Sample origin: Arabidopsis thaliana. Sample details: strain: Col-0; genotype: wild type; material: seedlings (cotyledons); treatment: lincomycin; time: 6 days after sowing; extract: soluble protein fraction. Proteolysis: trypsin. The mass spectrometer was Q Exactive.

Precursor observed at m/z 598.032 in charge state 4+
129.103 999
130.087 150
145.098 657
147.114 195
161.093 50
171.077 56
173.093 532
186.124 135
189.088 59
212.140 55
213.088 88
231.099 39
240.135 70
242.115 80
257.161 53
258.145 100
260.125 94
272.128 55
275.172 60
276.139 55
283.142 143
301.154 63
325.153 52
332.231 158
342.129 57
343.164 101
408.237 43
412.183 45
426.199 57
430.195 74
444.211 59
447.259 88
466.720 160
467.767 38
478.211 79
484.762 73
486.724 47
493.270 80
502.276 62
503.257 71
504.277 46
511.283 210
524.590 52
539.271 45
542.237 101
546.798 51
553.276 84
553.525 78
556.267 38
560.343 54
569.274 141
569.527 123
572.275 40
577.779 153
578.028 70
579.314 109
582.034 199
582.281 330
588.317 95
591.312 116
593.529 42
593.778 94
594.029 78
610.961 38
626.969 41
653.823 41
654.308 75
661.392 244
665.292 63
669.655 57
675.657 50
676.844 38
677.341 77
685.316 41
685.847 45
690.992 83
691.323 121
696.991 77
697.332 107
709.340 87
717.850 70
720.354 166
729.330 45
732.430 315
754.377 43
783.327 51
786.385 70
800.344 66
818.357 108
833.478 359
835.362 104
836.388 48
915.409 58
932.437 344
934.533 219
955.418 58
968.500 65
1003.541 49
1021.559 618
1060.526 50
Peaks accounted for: 147.114 y1, 275.172 y2, 504.277 y4, 591.312 y5, 720.354 y6, 932.437 y8, 466.720 y8(2+), 1060.526 y9, 653.823 y11(2+), 717.850 y12(2+), 786.385 y13(2+), 524.590 y13(3+), 610.961 y16(3+), 696.991 y18(3+), 569.274 y20(4+), 301.154 b3, 430.195 b4, 818.357 b8, 955.418 b9, 478.211 b9(2+), 542.237 b10(2+), 665.292 b12(2+), 729.330 b13(2+), 129.103 y1-18, 130.087 y1-17, 257.161 y2-18, 258.145 y2-17, 915.409 y8-17, 685.847 y12-64(2+), 709.340 y12-17(2+), 754.377 y13-64(2+), 283.142 b3-18, 412.183 b4-18, 800.344 b8-18, 582.034 parent-64(4+), 593.529 parent-18(4+), 593.778 parent-17(4+), 242.115 int(TSA-18), 260.125 int(TSA), 342.129 int(PDE), 444.211 int(GKEE), 569.527 y20(4+) isotope, 582.281 parent-64(4+) isotope, 594.029 parent-17(4+) isotope, 697.332 y18(3+) isotope
Proposed sequence: DGKEETSAHQVM[Oxidation]KPDESTQQK (0.99)
Molecular formula: C96H157N29O40S; Theoretical neutral mass: 2388.0863 Da; Intensity explained: 45%; Bonds covered: 14 of 20; Neutral mass: 2388.099 Da; Residues the ladder does not order: G2-K3, T6-A8, V11-M12, P14-D15, T18-Q19